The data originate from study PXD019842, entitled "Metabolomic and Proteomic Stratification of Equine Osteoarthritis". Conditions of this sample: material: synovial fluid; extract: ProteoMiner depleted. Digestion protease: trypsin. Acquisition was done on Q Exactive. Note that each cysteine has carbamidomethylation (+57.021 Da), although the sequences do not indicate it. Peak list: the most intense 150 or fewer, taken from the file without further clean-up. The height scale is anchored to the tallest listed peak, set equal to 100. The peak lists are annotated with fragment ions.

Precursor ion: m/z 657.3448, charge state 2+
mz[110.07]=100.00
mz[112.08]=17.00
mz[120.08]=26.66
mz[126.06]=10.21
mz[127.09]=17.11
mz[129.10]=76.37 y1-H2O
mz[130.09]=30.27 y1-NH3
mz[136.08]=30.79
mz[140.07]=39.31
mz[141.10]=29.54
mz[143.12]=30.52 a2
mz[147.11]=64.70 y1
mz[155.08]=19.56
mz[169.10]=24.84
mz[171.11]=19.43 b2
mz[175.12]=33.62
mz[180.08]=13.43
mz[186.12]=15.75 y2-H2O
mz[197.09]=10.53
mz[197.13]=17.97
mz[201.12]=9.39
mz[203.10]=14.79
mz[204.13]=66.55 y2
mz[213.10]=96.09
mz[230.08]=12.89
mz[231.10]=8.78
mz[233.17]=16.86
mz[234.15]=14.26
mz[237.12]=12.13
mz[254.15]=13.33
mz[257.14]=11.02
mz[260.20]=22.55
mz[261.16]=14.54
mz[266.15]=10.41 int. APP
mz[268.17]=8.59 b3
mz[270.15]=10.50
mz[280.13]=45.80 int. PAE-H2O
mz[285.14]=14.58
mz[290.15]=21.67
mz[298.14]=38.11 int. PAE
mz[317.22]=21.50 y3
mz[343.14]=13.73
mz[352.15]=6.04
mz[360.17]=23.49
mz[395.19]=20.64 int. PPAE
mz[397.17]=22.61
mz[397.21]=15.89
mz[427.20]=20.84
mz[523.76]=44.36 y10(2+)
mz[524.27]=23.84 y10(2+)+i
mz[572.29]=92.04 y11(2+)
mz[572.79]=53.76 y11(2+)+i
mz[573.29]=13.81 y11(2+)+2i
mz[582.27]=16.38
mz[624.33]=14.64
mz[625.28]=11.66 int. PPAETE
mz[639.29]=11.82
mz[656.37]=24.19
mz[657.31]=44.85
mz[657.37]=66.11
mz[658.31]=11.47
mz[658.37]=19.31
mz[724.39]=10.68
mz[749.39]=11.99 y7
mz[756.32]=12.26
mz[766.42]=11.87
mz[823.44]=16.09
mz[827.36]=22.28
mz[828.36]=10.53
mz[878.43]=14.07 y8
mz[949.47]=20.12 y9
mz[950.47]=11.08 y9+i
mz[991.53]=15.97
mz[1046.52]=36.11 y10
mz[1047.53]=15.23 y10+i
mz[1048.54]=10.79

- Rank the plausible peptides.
    VAPPAETEMALGK (0.99)

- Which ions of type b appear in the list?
  b2 and b3.